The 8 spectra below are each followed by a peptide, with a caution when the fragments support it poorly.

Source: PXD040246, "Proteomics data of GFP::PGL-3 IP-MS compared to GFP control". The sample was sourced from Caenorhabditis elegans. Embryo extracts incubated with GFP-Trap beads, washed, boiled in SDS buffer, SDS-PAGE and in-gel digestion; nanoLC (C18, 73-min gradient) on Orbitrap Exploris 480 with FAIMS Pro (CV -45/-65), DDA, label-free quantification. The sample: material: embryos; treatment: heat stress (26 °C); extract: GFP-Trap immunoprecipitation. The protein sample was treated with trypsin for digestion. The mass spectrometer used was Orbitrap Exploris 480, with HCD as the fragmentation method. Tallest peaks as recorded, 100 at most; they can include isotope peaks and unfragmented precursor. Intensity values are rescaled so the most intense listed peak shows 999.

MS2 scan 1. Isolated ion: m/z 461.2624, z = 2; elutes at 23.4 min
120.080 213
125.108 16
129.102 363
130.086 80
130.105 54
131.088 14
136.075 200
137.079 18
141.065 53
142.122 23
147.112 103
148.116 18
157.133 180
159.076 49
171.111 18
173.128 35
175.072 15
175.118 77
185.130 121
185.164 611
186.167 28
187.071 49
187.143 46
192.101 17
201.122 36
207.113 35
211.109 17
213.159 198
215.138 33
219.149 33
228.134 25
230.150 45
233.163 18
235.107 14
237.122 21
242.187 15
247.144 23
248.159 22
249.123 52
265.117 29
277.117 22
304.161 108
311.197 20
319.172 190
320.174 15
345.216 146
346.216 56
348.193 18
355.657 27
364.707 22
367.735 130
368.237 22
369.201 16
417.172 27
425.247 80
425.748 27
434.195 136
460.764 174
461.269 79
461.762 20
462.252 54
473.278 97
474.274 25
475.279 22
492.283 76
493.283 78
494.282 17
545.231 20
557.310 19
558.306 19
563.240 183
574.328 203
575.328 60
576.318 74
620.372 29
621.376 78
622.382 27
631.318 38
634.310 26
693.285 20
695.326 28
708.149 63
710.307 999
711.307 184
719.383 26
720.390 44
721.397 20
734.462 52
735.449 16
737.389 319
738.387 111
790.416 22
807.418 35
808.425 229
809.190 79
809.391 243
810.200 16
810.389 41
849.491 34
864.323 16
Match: LAYTQGIR
Est. probability: 0.95
Mass error: +2.5 ppm
Assignments:
y(1) 175.118
y(3) 345.216
y(4) 473.278
y(5) 574.328
y(6) 737.389
y(6)(2+) 369.201
y(7) 808.425
b(2) 185.130
b(3) 348.193
b(6) 634.310
y(5)-NH3 557.310
y(6)-H2O 719.383
y(7)-H2O 790.416
a(2) 157.133
imm Y 136.075
imm Y isotope 137.079
y(5) isotope 575.328
y(6) isotope 738.387

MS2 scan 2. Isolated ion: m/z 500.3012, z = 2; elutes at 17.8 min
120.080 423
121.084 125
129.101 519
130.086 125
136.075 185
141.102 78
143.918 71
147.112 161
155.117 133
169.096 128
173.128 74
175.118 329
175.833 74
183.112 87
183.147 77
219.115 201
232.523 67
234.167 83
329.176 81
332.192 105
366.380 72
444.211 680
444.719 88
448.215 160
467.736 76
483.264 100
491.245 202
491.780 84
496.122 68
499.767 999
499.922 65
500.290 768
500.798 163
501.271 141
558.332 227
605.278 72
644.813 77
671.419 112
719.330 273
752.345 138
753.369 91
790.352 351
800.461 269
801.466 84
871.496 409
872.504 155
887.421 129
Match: KAEIAQALR
Est. probability: 0.95
Mass error: +0.6 ppm
Assignments:
y(1) 175.118
y(5) 558.332
y(6) 671.419
y(7) 800.461
y(8) 871.496
b(3) 329.176
b(2)-NH3 183.112
parent-NH3(2+) 491.780
y(7) isotope 801.466
y(8) isotope 872.504

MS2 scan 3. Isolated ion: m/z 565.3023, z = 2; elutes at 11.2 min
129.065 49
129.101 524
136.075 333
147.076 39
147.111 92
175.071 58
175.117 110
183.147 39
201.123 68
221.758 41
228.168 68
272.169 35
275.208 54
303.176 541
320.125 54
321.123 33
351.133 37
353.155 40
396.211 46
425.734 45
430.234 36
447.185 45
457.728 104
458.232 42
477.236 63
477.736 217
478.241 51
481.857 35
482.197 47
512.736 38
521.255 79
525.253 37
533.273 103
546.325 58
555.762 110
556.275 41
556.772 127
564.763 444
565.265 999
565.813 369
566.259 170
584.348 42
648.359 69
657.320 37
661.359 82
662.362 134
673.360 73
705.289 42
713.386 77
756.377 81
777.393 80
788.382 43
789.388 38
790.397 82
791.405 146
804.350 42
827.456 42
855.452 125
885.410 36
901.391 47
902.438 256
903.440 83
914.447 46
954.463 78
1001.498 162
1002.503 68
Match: KVNDELQQR
Est. probability: 0.95
Mass error: +1.2 ppm
Assignments:
y(1) 175.117
y(2) 303.176
y(5) 673.360
y(6) 788.382
y(7) 902.438
y(8) 1001.498
b(2) 228.168
y(7)-NH3 885.410
y(6) isotope 789.388
y(7) isotope 903.440
y(8) isotope 1002.503

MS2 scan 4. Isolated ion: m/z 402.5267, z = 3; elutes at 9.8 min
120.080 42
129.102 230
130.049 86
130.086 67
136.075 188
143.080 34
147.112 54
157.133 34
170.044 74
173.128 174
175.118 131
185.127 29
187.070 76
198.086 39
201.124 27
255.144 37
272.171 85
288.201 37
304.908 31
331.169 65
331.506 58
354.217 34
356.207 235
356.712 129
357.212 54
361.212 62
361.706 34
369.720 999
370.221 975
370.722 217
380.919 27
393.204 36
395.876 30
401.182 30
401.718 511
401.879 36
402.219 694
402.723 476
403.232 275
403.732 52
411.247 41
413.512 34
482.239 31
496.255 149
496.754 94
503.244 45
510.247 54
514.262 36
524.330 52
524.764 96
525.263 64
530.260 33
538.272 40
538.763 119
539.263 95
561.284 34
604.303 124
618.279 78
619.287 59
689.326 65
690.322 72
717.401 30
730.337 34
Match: not identified

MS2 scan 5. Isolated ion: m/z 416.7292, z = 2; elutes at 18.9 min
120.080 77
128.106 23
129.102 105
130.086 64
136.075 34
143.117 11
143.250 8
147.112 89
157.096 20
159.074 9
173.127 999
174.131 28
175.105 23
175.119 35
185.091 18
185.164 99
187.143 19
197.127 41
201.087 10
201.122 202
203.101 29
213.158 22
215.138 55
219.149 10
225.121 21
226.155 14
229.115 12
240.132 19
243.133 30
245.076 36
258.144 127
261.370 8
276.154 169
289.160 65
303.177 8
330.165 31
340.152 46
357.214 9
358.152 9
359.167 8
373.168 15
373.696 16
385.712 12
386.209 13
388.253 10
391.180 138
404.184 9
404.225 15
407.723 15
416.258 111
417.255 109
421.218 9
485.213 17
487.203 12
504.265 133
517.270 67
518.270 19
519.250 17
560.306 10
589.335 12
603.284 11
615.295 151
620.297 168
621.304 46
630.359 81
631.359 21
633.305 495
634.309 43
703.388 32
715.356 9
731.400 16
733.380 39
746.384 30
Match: VVELDEK at M+1
Est. probability: 0.90
Assignments:
y(1) 147.112
y(2) 276.154
y(3) 391.180
y(4) 504.265
y(5) 633.305
y(1)-H2O 129.102
y(1)-NH3 130.086
y(2)-H2O 258.144
y(3)-H2O 373.168
y(5)-H2O 615.295
int ELDE 487.203
y(5) isotope 634.309

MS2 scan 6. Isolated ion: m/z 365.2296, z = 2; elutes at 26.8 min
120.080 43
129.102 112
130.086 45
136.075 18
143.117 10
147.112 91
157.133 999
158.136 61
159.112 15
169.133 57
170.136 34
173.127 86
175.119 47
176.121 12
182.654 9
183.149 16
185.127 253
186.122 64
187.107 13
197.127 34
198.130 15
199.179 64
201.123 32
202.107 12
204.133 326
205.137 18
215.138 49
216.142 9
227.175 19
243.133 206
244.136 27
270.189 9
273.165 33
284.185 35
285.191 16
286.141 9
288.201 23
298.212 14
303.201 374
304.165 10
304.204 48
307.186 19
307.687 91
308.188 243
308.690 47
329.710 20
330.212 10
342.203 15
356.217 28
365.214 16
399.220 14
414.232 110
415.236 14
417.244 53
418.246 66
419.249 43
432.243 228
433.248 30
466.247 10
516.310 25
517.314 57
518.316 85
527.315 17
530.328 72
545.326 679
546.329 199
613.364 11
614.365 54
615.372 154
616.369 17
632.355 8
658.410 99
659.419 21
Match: ALLEVGK
Est. probability: 0.95
Mass error: +1.9 ppm
Assignments:
y(1) 147.112
y(2) 204.133
y(3) 303.201
y(4) 432.243
y(5) 545.326
y(5)(2+) 273.165
y(6) 658.410
y(6)(2+) 329.710
b(2) 185.127
b(3) 298.212
y(1)-H2O 129.102
y(1)-NH3 130.086
y(2)-H2O 186.122
y(2)-NH3 187.107
y(3)-H2O 285.191
y(4)-H2O 414.232
y(5)-H2O 527.315
a(2) 157.133
int LL-CO 199.179
int LE-CO 215.138
int LL 227.175
int LE 243.133
int LEV 342.203
int LLE 356.217
int LEVG 399.220
a(2) isotope 158.136
y(2) isotope 205.137
int LE-CO isotope 216.142
int LE isotope 244.136
y(3) isotope 304.204
y(6)(2+) isotope 330.212
y(4)-H2O isotope 415.236
y(4) isotope 433.248
y(5) isotope 546.329
y(6) isotope 659.419

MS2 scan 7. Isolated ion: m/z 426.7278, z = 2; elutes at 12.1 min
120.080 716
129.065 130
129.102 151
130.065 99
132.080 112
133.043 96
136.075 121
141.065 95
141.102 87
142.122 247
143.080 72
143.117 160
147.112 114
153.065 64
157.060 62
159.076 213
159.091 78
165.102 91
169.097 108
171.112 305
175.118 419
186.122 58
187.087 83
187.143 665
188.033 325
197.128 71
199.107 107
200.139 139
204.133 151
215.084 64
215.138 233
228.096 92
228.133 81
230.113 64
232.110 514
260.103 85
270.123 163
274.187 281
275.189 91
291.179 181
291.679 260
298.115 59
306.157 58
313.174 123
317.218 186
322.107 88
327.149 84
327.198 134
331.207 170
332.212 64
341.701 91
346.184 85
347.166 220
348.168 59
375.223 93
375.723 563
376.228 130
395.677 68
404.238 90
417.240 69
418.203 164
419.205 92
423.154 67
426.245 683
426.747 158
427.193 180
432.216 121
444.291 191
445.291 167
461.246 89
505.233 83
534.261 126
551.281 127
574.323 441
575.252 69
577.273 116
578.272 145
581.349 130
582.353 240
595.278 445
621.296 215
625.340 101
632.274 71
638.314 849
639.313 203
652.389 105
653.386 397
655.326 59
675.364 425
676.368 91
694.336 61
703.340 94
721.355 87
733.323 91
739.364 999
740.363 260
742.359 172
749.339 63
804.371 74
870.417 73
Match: ITSSM(+15.99)IGK
Est. probability: 0.90
Mass error: -1.4 ppm
Assignments:
y(1) 147.112
y(2) 204.133
y(3) 317.218
y(5) 551.281
y(6) 638.314
y(7) 739.364
b(2) 215.138
y(1)-H2O 129.102
y(2)-H2O 186.122
y(5)-NH3 534.261
y(7)-CH4SO 675.364
y(7)-H2O 721.355
b(2)-H2O 197.128
a(2) 187.143
int SSM(+15.99) 322.107
int TSSM(+15.99) 423.154
y(6) isotope 639.313
y(7)-CH4SO isotope 676.368
y(7) isotope 740.363

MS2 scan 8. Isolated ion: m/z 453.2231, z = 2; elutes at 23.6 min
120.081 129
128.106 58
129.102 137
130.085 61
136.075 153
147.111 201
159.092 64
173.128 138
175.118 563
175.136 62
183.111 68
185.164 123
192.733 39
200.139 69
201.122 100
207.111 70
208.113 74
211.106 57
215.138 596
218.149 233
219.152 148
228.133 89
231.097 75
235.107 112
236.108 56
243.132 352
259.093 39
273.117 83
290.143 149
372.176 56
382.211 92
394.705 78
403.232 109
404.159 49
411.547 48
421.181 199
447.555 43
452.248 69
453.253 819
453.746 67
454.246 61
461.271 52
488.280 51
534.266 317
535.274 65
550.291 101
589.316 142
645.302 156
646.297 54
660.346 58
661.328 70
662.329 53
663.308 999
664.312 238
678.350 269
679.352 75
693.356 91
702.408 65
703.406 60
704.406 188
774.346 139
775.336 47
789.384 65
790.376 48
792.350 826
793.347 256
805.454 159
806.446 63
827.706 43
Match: IEELMDR
Est. probability: 0.95
Mass error: -0.9 ppm
Assignments:
y(1) 175.118
y(2) 290.143
y(3) 421.181
y(4) 534.266
y(5) 663.308
y(6) 792.350
b(2) 243.132
b(3) 372.176
y(2)-NH3 273.117
y(3)-NH3 404.159
y(5)-H2O 645.302
y(6)-H2O 774.346
a(2) 215.138
y(4) isotope 535.274
y(5) isotope 664.312
y(6) isotope 793.347